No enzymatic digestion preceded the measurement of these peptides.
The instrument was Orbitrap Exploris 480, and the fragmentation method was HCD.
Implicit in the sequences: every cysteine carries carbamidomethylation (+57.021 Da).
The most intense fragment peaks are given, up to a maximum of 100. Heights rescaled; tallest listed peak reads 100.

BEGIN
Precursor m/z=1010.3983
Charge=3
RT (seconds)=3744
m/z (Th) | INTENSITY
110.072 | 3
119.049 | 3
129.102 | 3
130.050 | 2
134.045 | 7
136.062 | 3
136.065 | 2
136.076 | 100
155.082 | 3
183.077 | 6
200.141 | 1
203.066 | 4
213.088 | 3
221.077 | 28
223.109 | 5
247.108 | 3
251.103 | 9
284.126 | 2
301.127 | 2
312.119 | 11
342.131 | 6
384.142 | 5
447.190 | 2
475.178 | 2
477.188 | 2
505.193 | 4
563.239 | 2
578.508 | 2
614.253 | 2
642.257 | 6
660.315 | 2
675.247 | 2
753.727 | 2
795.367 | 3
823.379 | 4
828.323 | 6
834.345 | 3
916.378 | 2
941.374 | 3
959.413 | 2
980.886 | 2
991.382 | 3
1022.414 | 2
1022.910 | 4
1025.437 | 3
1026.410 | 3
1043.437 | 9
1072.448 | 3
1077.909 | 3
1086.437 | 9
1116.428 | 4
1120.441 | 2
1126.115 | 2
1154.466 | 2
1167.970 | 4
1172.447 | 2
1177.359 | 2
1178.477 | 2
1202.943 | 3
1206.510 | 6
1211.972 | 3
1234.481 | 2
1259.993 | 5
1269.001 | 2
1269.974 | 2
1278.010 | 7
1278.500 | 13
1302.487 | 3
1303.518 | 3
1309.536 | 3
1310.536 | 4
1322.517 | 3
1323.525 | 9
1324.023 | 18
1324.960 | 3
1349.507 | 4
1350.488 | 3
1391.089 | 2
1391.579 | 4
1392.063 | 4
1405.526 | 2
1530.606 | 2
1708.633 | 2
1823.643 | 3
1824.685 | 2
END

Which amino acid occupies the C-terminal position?
Aspartate [D].

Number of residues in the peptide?
24 residues long.

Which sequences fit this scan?
  [-17.0265]-QAEYPDEYHGEYQDDYPRDYQYSD 99%

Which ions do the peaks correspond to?
136.08: immonium Y | 221.08: y2 | 1324.02: b21++ isotope | 312.12: b3 | 1043.44: y8 | 251.10: internal YS | 1323.53: b21++ | 1278.01: y20++ | 134.05: y1 | 183.08: b2 | 342.13: internal PDE | 1206.51: y9 | 223.11: internal YS-CO | 384.14: y3 | 505.19: internal EYPD | 203.07: y2-H2O | 1116.43: b9 | 823.38: internal PRDYQY | 213.09: internal PD | 1026.41: y8-NH3 | 1303.52: y10-H2O | 155.08: a2 | 110.07: immonium H | 1025.44: y8-H2O | 1302.49: b11 | 1823.64: b15 | 1708.63: b14 | 1269.00: y20-H2O++ | 1120.44: b18++ | 660.32: internal PRDYQ | 447.19: a4 | 301.13: internal YH | 284.13: a3 | 475.18: b4

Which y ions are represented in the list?
y1, y2, y3, y8, y9 and y20.

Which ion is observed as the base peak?
m/z 136.076 is identified as immonium Y, representing the immonium ion of tyrosine.

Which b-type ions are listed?
b2, b3, b4, b9, b11, b14, b15, b18 and b21.

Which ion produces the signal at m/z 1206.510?
The m/z 1206.510 peak is y9, meaning the last 9 residues (YPRDYQYSD), charge 1+.